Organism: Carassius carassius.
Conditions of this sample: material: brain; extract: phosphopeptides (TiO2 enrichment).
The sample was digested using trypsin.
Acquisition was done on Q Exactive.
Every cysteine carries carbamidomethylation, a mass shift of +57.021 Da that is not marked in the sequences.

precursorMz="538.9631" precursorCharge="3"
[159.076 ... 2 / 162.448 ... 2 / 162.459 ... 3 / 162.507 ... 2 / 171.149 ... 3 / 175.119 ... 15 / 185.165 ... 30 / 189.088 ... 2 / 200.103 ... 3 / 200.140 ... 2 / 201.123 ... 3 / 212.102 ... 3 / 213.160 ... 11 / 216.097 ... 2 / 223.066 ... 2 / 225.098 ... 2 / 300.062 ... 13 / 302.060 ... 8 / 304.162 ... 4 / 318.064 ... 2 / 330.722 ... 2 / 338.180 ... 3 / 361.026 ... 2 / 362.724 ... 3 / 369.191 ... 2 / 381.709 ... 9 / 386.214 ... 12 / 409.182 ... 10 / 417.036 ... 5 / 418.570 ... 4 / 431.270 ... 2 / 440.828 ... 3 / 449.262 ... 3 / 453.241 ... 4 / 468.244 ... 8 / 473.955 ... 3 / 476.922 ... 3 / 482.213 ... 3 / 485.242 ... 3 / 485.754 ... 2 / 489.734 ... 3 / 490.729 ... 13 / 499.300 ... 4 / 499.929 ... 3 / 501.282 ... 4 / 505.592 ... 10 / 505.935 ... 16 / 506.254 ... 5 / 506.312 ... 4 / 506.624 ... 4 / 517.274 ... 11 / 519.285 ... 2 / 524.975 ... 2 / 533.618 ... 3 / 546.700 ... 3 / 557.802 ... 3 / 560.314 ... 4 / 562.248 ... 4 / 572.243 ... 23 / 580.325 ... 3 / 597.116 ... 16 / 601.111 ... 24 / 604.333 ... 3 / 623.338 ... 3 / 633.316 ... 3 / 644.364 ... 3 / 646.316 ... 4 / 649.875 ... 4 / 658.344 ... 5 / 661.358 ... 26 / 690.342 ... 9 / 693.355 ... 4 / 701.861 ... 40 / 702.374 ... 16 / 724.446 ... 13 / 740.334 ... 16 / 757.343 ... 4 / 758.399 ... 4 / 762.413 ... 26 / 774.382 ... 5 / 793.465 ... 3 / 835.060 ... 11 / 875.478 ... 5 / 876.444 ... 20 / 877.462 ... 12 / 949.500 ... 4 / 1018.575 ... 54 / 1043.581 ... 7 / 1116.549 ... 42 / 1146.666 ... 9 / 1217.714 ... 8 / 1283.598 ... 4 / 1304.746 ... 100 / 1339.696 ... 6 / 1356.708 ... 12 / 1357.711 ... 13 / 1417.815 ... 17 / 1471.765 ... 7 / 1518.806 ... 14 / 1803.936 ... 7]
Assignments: 175.119 = y1, 386.214 = y3, 499.300 = y4, 1116.549 = y9, 658.344 = y11 2+, 701.861 = y12 2+, 468.244 = y12 3+, 758.399 = y13 2+, 213.160 = b2, 724.446 = b7, 362.724 = b7 2+, 369.191 = y3-NH3, 1018.575 = y9-H3PO4, 1146.666 = y10-H3PO4, 1217.714 = y11-H3PO4, 1304.746 = y12-H3PO4, 693.355 = y12-NH3 2+, 1417.815 = y13-H3PO4, 793.465 = b8-H3PO4, 185.165 = a2, 506.312 = precursor-H3PO4 3+, 159.076 = int(SA), 200.140 = int(AK), 201.123 = int(LS), 212.102 = int(PN)
Proposed peptide: VLSAKPQS(+79.97)PKLPNR
Confidence in the match: 99%
Mods: phosphorylation on S8
Formula: C68H120N21O22P
Theoretical neutral mass: 1613.8654 Da
Mass error: +1.3 ppm
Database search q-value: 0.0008
Precursor neutral mass: 1613.867 Da
Order not shown by the fragments: A4-K5, P6-Q7, S8-K10, P12-N13